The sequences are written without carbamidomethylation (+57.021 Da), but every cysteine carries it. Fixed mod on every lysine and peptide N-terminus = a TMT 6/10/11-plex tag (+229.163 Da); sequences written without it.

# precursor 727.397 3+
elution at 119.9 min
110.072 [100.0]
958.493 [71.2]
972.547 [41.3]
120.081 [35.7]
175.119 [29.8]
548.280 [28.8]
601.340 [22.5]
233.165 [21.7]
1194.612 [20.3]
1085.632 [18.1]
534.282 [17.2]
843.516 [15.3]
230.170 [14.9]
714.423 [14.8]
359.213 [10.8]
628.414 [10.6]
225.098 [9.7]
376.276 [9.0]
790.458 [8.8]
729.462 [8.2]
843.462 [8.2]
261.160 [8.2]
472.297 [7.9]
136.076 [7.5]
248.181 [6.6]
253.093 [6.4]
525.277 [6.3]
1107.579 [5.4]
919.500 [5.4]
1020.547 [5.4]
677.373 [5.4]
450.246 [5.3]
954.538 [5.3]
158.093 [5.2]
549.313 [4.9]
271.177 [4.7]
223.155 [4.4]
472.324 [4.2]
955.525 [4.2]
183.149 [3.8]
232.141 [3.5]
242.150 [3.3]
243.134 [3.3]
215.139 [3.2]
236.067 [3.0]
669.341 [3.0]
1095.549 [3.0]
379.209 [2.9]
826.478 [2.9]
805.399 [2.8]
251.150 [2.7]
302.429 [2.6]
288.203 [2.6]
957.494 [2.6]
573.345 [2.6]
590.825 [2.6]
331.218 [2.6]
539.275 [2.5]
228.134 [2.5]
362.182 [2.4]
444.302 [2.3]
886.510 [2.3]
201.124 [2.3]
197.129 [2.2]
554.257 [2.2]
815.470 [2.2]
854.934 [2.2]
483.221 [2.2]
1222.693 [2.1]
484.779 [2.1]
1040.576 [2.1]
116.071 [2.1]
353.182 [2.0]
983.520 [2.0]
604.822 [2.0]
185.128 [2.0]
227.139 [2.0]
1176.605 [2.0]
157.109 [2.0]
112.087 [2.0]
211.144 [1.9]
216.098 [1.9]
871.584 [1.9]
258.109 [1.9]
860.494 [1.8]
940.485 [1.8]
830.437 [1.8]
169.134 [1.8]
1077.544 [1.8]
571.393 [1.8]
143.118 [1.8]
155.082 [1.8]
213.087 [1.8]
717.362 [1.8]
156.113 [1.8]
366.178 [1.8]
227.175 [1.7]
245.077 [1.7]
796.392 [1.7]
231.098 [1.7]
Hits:
1) EIELEDHIENTGVALIR | 0.99
PTMs: only the fixed ones
Share of listed intensity explained: 66%
Bonds covered: 15 of 16
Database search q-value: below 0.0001
Peaks accounted for: imm H (110.072) | imm R-NH3 (112.087) | y(1)-H2O (157.109) | y(1)-NH3 (158.093) | y(1) (175.119) | int. AL (185.128) | int. IE-CO (215.139) | int. NT (216.098) | int. HI-CO (223.155) | int. DH-CO (225.098) | int. LI (227.175) | int. GVA (228.134) | intact tag (230.170) | int. IE (243.134) | int. ED (245.077) | int. HI (251.150) | int. DH (253.093) | y(2)-NH3 (271.177) | y(2) (288.203) | a(1) (331.218) | b(1) (359.213) | int. DHI (366.178) | a(2) (444.302) | b(2) (472.297) | y(4) (472.324) | b(7)-H2O^2 (539.275) | b(7)^2 (548.280) | y(5) (571.393) | a(3) (573.345) | b(3) (601.340) | b(8)^2 (604.822) | y(6) (628.414) | b(9)^2 (669.341) | b(4) (714.423) | b(10)-H2O^2 (717.362) | y(7) (729.462) | b(12)-H2O^2 (796.392) | b(12)^2 (805.399) | a(5) (815.470) | y(8)-NH3 (826.478) | b(5) (843.462) | b(13)^2 (854.934) | b(6)-H2O (940.485) | y(9)-H2O (954.538) | y(9)-NH3 (955.525) | b(6) (958.493) | y(9) (972.547) | b(7)-H2O (1077.544) | y(10) (1085.632) | b(7) (1095.549) | y(11) (1222.693)

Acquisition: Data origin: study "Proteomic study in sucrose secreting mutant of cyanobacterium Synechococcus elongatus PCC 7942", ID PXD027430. Source species: Synechococcus elongatus PCC 7942 = FACHB-805. Experimental condition: strain: PCC 7942. Digestion was done with trypsin. MS used: Q Exactive HF.